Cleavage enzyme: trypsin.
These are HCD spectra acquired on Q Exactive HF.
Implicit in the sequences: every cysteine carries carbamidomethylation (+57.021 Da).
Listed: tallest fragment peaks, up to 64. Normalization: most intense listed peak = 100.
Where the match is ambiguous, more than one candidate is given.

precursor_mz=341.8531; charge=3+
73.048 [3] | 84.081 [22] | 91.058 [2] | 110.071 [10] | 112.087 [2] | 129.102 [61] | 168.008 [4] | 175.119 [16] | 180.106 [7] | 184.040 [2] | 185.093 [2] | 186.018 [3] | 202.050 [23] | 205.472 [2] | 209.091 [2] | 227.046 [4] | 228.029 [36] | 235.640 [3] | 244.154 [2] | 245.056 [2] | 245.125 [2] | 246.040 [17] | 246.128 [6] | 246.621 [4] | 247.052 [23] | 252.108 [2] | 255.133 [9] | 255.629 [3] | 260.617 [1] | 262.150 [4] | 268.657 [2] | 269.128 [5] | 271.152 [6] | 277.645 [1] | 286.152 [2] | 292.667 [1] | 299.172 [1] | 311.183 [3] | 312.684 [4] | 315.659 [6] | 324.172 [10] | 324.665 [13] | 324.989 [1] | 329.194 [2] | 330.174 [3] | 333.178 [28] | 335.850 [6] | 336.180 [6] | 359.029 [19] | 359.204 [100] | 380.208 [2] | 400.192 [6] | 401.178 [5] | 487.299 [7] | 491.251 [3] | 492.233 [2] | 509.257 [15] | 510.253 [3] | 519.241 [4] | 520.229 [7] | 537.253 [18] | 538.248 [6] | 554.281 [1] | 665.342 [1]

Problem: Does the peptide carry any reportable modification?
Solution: No, none to report.

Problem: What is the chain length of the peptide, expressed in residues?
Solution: It has 8 residues.

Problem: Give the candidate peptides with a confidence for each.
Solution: ERNHKPSR [firm, 99%]

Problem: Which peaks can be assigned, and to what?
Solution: 175.119 -> y1; 262.150 -> y2; 359.204 -> y3; 180.106 -> y3++; 487.299 -> y4; 244.154 -> y4++; 312.684 -> y5++; 286.152 -> b2; 400.192 -> b3; 537.253 -> b4; 269.128 -> b4++; 665.342 -> b5; 333.178 -> b5++; 245.125 -> y2-NH3; 235.640 -> y4-NH3++; 519.241 -> b4-H2O; 520.229 -> b4-NH3; 260.617 -> b4-NH3++; 324.172 -> b5-H2O++; 324.665 -> b5-NH3++; 509.257 -> a4; 335.850 -> parent-H2O+++; 336.180 -> parent-NH3+++; 185.093 -> internal-PS; 252.108 -> internal-NH; 271.152 -> internal-RN; 84.081 -> Imm-K-NH3; 110.071 -> Imm-H; 112.087 -> Imm-R-NH3

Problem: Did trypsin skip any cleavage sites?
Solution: 1, on the C-terminal side of R2.

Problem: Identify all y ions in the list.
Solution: y1, y2, y3, y4 and y5.

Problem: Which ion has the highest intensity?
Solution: Identity of m/z 359.204: y3 - the last 3 residues (PSR), charge 1+.